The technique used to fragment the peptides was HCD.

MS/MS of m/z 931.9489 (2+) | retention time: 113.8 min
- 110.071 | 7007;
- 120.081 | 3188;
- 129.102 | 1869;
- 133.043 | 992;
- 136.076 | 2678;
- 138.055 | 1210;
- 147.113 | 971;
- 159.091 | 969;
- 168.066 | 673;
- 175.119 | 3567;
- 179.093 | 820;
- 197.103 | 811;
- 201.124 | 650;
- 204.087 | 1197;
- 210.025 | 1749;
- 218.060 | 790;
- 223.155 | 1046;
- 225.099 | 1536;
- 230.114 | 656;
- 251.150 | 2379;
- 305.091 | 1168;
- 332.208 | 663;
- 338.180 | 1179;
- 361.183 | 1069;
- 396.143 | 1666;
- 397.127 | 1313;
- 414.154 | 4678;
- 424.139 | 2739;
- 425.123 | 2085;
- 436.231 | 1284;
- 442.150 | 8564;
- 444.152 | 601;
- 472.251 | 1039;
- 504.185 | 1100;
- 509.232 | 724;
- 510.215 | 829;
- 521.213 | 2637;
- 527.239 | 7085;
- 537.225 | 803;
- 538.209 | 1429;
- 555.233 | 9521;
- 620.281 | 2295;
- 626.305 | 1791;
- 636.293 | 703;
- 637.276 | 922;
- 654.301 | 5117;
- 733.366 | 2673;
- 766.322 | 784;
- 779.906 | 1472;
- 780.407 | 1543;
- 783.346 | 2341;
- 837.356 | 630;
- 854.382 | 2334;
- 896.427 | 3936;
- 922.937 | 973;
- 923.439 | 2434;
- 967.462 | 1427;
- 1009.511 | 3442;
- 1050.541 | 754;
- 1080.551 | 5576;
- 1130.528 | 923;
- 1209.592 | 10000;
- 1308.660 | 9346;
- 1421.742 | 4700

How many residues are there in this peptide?
16 amino acid residues.

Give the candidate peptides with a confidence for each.
C(+57.02)GSHLVEALYLVC(+57.02)GER
Probability: 0.99

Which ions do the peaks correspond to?
175.119: y1, 361.183: y3, 521.213: y4, 620.281: y5, 733.366: y6, 896.427: y7, 1009.511: y8, 1080.551: y9, 1209.592: y10, 1308.660: y11, 1421.742: y12, 779.906: y13++, 218.060: b2, 305.091: b3, 442.150: b4, 555.233: b5, 654.301: b6, 783.346: b7, 854.382: b8, 967.462: b9, 1130.528: b10, 504.185: y4-NH3, 424.139: b4-H2O, 537.225: b5-H2O, 636.293: b6-H2O, 133.043: a1, 414.154: a4, 527.239: a5, 626.305: a6, 922.937: precursor-H2O++, 923.439: precursor-NH3++, 197.103: internal SH-CO, 223.155: internal HL-CO, 225.099: internal SH, 251.150: internal HL, 338.180: internal SHL, 110.071: immonium H, 136.076: immonium Y, 780.407: y13++ 13C